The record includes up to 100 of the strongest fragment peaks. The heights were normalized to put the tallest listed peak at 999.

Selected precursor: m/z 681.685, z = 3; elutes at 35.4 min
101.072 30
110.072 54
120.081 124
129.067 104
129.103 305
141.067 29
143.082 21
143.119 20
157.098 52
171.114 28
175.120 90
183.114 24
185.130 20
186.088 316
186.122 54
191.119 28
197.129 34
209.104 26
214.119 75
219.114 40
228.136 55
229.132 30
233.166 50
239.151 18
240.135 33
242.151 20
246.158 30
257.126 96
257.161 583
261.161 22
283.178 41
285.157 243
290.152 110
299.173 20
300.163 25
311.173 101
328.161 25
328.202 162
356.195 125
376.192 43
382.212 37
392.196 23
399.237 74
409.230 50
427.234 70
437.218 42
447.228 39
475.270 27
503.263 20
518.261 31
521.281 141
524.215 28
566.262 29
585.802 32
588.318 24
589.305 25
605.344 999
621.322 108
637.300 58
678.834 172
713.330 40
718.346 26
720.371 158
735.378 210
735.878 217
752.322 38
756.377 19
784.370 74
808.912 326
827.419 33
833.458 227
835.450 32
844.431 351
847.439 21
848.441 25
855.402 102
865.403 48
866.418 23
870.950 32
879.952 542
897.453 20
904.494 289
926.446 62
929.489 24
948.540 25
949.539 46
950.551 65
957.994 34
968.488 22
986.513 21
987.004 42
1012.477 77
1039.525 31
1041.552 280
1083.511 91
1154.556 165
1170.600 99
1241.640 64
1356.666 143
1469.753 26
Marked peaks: a2 at 101.07, imm(H) at 110.07, imm(F) at 120.08, b2 at 129.07, int(GV-CO) at 129.10, int(AA) at 143.08, int(VA-CO) at 143.12, int(GV) at 157.10, int(VA) at 171.11, y1 at 175.12, int(AL) at 185.13, b3 at 186.09, int(AF-CO) at 191.12, int(PV) at 197.13, int(HA) at 209.10, int(GGV) at 214.12, int(AF) at 219.11, int(GVA) at 228.14, y2-NH3 at 229.13, int(FI-CO) at 233.17, int(VAA) at 242.15, y2 at 246.16, a4 at 257.16, int(FI) at 261.16, b4 at 285.16, int(AAF) at 290.15, int(GVAA) at 299.17, a5 at 328.20, b5 at 356.20, int(FID) at 376.19, y3-NH3 at 392.20, a6 at 399.24, b6 at 427.23, int(HALD) at 437.22, int(AFID) at 447.23, y9²⁺ at 521.28, y10²⁺ at 585.80, y5-NH3 at 588.32, y5 at 605.34, y11²⁺ at 621.32, y12²⁺ at 678.83, y6 at 720.37, y13²⁺ at 735.38, y13²⁺ iso1 at 735.88, y14²⁺ at 808.91, y7 at 833.46, y15²⁺ at 844.43, y16-H2O²⁺ at 870.95, y16²⁺ at 879.95, y8 at 904.49, y17²⁺ at 929.49, y18²⁺ at 957.99, y19²⁺ at 986.51, y9 at 1041.55, y10 at 1170.60, y11 at 1241.64, y12 at 1356.67, y13 at 1469.75
Candidate: AGGVAAFIDAEHALDPVYAR (confidence 99%)
Modified residues: none | Formula: C92H139N25O28 | Theoretical neutral mass: 2042.0221 Da | Share of listed intensity explained: 80% | Backbone bonds with an ion: 17 of 19 | Protein: Protein RecA (recA, A0A8S0WQA3) | Position in protein: 87-106 | Taxon: Acididesulfobacillus acetoxydans | Precursor neutral mass: 2042.033 Da | Residues whose order the peaks leave open: P16-Y18

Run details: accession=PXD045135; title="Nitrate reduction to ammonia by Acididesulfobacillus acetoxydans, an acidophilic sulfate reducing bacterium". Taxonomy: Acididesulfobacillus acetoxydans. Conditions of this sample: strain: DSM 29876; material: cells; medium: anoxic basal medium with glycerol and yeast extract; time: mid-exponential phase; treatment: nitrate as electron acceptor (20 mM nitrate). Proteolysis: trypsin. MS2 spectra: HCD, acquired on Orbitrap Exploris 480.